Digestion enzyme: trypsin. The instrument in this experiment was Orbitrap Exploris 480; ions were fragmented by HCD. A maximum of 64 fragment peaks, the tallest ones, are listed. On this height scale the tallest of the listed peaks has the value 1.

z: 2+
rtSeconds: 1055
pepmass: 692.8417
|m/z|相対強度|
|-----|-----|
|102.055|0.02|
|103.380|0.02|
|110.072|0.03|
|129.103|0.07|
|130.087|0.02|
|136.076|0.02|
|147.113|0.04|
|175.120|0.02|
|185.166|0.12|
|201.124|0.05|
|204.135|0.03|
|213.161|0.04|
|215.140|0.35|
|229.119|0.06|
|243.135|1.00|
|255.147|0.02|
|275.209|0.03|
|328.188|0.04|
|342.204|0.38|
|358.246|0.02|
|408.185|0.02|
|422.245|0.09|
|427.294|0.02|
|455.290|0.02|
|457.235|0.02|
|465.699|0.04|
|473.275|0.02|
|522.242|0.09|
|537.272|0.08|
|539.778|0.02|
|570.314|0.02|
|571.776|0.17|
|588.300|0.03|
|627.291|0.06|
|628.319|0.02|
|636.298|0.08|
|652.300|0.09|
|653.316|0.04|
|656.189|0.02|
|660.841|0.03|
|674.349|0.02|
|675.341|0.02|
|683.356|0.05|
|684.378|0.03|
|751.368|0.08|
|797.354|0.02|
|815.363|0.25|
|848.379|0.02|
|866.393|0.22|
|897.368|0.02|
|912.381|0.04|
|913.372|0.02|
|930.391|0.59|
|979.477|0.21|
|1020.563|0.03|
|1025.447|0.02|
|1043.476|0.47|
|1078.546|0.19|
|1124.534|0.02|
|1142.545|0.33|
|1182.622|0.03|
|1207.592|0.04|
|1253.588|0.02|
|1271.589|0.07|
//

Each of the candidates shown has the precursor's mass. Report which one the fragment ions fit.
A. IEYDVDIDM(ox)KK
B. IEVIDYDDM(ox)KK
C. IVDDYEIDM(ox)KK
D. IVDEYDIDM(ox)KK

Candidate B, IEVIDYDDM(ox)KK.

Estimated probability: 0.99
Fragment matches: immonium E (102.055), y(1)-H2O (129.103), y(1)-NH3 (130.087), immonium Y (136.076), y(1) (147.113), int. VI-CO (185.166), int. EV-CO (201.124), int. VI (213.161), a(2) (215.140), int. EV (229.119), b(2) (243.135), y(2) (275.209), int. VID (328.188), b(3) (342.204), y(3)-CH4SO (358.246), y(6)++ (408.185), y(3) (422.245), a(4) (427.294), b(4) (455.290), y(7)++ (465.699), y(4)-CH4SO (473.275), y(8)++ (522.242), y(4) (537.272), y(9)-CH4SO++ (539.778), b(5) (570.314), y(9)++ (571.776), y(5)-CH4SO (588.300), y(10)-H2O++ (627.291), y(10)++ (636.298), y(5) (652.300), prec-CH4SO++ (660.841), y(6)-CH4SO (751.368), y(6)-H2O (797.354), y(6) (815.363), y(7)-CH4SO (866.393), y(7)-H2O (912.381), y(7)-NH3 (913.372), y(7) (930.391), y(8)-CH4SO (979.477), y(8) (1043.476), y(9)-CH4SO (1078.546), y(9)-H2O (1124.534), y(9) (1142.545), y(10)-CH4SO (1207.592), y(10)-H2O (1253.588), y(10) (1271.589)